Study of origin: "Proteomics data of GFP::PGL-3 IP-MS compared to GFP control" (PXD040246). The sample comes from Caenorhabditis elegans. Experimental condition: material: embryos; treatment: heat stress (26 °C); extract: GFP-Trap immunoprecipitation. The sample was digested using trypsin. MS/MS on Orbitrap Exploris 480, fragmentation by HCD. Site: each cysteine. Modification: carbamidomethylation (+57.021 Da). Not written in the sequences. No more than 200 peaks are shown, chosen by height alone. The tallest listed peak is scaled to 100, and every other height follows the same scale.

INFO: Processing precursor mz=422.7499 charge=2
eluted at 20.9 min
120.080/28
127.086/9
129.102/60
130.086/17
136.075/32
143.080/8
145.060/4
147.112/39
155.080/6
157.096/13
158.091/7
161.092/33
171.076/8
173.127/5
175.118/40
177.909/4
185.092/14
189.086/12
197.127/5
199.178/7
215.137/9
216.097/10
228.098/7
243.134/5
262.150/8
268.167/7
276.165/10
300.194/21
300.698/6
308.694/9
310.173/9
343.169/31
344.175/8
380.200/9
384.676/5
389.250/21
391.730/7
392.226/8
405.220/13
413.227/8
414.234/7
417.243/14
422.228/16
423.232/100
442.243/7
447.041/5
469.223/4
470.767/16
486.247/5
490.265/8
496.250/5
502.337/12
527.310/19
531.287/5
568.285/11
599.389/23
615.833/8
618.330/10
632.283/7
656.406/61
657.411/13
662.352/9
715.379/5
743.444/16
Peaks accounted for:
y1+ +R 175.12
y2+ +T 276.17
y3+ +L 389.25
y4+ +L 502.34
y5+ +P 599.39
y5++ 300.19
y6+ +G 656.41
y7+ +S 743.44
b2+ +TS 189.09
y1-NH3+ 158.09
b2-H2O+ 171.08
b3-H2O+ 228.10
a2+ 161.09
internal GPL 268.17
y5++ isotope 300.70
y6+ isotope 657.41
Suggested sequence: TSGPLLTR, probability 0.99
Modified residues: none; Monoisotopic mass: 843.4814 Da; Explained intensity: 31%; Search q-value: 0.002; Organism: Caenorhabditis elegans; Stretches of unproven order: none